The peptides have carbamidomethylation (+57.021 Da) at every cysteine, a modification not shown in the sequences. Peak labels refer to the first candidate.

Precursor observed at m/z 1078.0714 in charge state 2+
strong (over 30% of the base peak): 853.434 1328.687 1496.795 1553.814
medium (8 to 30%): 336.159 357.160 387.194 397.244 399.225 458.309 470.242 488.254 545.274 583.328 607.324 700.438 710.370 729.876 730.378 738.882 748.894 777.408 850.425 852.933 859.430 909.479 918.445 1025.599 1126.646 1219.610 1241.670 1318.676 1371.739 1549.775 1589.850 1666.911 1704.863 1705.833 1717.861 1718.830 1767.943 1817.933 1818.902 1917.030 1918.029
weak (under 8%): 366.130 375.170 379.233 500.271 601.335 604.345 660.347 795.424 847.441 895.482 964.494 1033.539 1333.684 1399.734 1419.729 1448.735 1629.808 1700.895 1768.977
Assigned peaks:
1553.81 → y(15)+
1496.80 → y(14)+
1328.69 → y(12)+
1025.60 → y(9)+
488.25 → b(4)+
1126.65 → y(10)+
470.24 → b(4)-H2O+
1241.67 → y(11)+
1666.91 → y(16)+
583.33 → b(5)-H2O+
357.16 → int. ICT-H2O
458.31 → y(4)+
777.41 → y(15)++
748.89 → y(14)++
1549.78 → b(15)-H2O+
700.44 → y(6)+
1767.94 → y(17)+
399.23 → int. VIEG
375.17 → int. ICT
601.34 → b(5)+
964.49 → y(18)++
1399.73 → y(13)+
895.48 → b(9)-H2O+
Best candidate: IICTLGPASDTPEVIEGLIR as its M+1 isotope
ID confidence: 0.90
Next best: none close
Modifications: only the fixed ones | Elemental formula: C94H160N24O31S | Calculated monoisotopic mass: 2153.1402 Da | Bonds covered: 12 of 19 | Precursor neutral mass: 2154.128 Da (M+1 peak)
Likely interfering peptide: YDSAPATDGSGTALGWTVAWK [z=2] - b(3)+ 366.13, y(5)+ 604.35, y(7)+ 847.44, y(13)+ 1333.68, y(17)+ 1717.86

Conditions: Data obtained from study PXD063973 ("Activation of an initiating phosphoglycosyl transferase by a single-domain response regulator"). The sample comes from Myxococcus xanthus DK 1622. Conditions of this sample: strain: DK1622 background; material: cells. Proteins were subjected to digestion with trypsin. Instrument and fragmentation method: Orbitrap Exploris 480, HCD.